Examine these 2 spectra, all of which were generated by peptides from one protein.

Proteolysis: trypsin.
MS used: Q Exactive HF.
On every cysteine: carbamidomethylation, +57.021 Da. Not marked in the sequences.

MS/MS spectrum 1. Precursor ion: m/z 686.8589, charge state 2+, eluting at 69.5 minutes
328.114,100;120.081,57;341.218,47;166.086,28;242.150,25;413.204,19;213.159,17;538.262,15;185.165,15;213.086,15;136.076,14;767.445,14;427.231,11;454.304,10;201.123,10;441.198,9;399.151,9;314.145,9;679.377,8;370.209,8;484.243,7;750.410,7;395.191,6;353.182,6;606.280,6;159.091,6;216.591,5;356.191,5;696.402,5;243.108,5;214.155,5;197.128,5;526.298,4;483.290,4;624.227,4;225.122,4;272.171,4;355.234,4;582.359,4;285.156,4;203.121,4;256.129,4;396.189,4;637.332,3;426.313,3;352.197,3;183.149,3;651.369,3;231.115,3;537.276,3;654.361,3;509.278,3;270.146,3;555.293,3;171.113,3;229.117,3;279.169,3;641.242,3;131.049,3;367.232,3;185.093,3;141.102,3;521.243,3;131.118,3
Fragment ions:
| m/z | ion |
|---|---|
| 166.086 | y1 +F |
| 279.169 | y2 +I |
| 606.280 | y5 +PDD |
| 213.159 | b2 +VL |
| 341.218 | b3 +Q |
| 454.304 | b4 +L |
| 582.359 | b5 +Q |
| 696.402 | b6 +N |
| 767.445 | b7 +A |
| 679.377 | b6-NH3 |
| 750.410 | b7-NH3 |
| 185.165 | a2 |
| 314.145 | internal-QNA |
| 328.114 | internal-PDD |
| 355.234 | internal-LQL |
| 356.191 | internal-LQN |
| 370.209 | internal-QLQ |
| 399.151 | internal-APDD |
| 427.231 | internal-LQNA |
| 441.198 | internal-PDDI |
| 483.290 | internal-LQLQ |
| 120.081 | imm F |
First choice: VLQLQNAPDDIF
Confidence: 0.99
Alternative assignments: n/a

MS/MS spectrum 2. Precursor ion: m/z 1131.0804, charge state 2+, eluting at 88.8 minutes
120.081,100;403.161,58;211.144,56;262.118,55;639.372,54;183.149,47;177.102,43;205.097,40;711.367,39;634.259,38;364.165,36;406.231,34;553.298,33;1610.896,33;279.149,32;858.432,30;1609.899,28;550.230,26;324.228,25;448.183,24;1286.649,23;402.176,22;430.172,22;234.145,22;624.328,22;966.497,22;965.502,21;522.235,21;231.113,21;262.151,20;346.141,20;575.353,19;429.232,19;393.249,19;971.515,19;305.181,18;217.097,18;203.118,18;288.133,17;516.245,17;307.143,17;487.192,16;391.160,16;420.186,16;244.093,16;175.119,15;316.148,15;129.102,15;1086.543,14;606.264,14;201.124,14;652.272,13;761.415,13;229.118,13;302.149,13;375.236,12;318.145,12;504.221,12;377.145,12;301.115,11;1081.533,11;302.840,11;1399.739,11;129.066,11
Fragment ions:
| m/z | ion |
|---|---|
| 234.145 | y2 +SK |
| 305.181 | y3 +A |
| 406.231 | y4 +T |
| 553.298 | y5 +F |
| 624.328 | y6 +A |
| 711.367 | y7 +S |
| 858.432 | y8 +F |
| 971.515 | y9 +I |
| 1086.543 | y10 +D |
| 1286.649 | y12 +SL |
| 1399.739 | y13 +L |
| 1609.899 | y15 +PL |
| 205.097 | b2 +GF |
| 262.118 | b3 +G |
| 448.183 | b5 +AN[Deamidated] |
| 652.272 | b7 +GF |
| 129.102 | y1-H2O |
| 430.172 | b5-H2O |
| 487.192 | b6-H2O |
| 634.259 | b7-H2O |
| 177.102 | a2 |
| 420.186 | a5 |
| 129.066 | internal-GA |
| 183.149 | internal-PL-CO |
| 201.124 | internal-LS |
| 211.144 | internal-PL |
| 229.118 | internal-LD |
| 244.093 | internal-GAN[Deamidated] |
| 301.115 | internal-GAN[Deamidated]G |
| 302.149 | internal-GFP |
| 316.148 | internal-SLD |
| 324.228 | internal-PLL |
| 391.160 | internal-FGAN[Deamidated] |
| 429.232 | internal-LSLD |
| 639.372 | internal-PLLSLD |
| 120.081 | imm F |
| 1610.896 | y15 iso1 |
First choice: GFGAN[Deamidated]GFPLLSLDIFSAFTASK
Confidence: 0.95
Alternative assignments: n/a

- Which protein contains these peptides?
  Ice nucleation protein (PROFUN_00189, A0A2P6P0Y4, Planoprotostelium fungivorum).

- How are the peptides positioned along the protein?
  VLQLQNAPDDIF (404-415), GFGANGFPLLSLDIFSAFTASK (497-518).

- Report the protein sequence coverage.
  34 of 930 residues covered (4%).